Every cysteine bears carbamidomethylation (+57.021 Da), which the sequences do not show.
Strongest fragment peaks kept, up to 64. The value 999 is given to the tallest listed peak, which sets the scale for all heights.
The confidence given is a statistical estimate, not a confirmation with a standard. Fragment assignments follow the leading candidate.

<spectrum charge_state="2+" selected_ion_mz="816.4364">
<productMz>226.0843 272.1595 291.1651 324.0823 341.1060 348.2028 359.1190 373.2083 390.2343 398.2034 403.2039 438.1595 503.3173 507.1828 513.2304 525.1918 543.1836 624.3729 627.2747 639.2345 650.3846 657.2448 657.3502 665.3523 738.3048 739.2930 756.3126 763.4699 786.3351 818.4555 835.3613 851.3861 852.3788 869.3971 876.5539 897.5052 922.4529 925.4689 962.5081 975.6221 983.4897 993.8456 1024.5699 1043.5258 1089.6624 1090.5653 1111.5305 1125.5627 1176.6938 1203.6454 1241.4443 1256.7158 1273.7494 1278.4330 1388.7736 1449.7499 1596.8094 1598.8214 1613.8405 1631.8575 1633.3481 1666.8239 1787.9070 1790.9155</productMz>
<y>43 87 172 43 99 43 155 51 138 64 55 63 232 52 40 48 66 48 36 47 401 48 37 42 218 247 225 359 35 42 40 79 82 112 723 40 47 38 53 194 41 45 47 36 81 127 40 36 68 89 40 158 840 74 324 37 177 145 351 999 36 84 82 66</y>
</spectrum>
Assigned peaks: 291.1651 = y3 +GSK, 390.2343 = y4 +V, 503.3173 = y5 +L, 650.3846 = y6 +F, 763.4699 = y7 +L, 876.5539 = y8 +L, 975.6221 = y9 +V, 1089.6624 = y10 +N, 1176.6938 = y11 +S, 1273.7494 = y12 +P, 1388.7736 = y13 +D, 359.1190 = b3 +END, 657.2448 = b6 +PSN, 756.3126 = b7 +V, 869.3971 = b8 +L, 373.2083 = y4-NH3, 1256.7158 = y12-NH3, 226.0843 = b2-H2O, 341.1060 = b3-H2O, 438.1595 = b4-H2O, 525.1918 = b5-H2O, 639.2345 = b6-H2O, 738.3048 = b7-H2O, 739.2930 = b7-NH3, 851.3861 = b8-H2O, 852.3788 = b8-NH3, 1111.5305 = b10-H2O, 1631.8575 = precursor, 398.2034 = int(PSNV), 624.3729 = int(PSNVLL)
Match: ENDPSNVLLFLVGSK
Confidence: high, 99%
Modified residues: none | Chemical formula: C73H118N18O24 | Theoretical neutral mass: 1630.8566 Da | Precursor mass error: +1.0 ppm | Stretches of unproven order: E1-N2, G13-K15

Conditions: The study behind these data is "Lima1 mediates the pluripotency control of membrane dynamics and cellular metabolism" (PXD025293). Biological source: Mus musculus. The sample: treatment: proximity-dependent biotinylation of Lima1 interactors; extract: anti-biotin antibody enrichment of biotinylated peptides. The proteins underwent trypsin digestion. Spectra were acquired on timsTOF Pro. Multiply charged fragments may be listed at their singly charged m/z, since the data were charge-deconvoluted.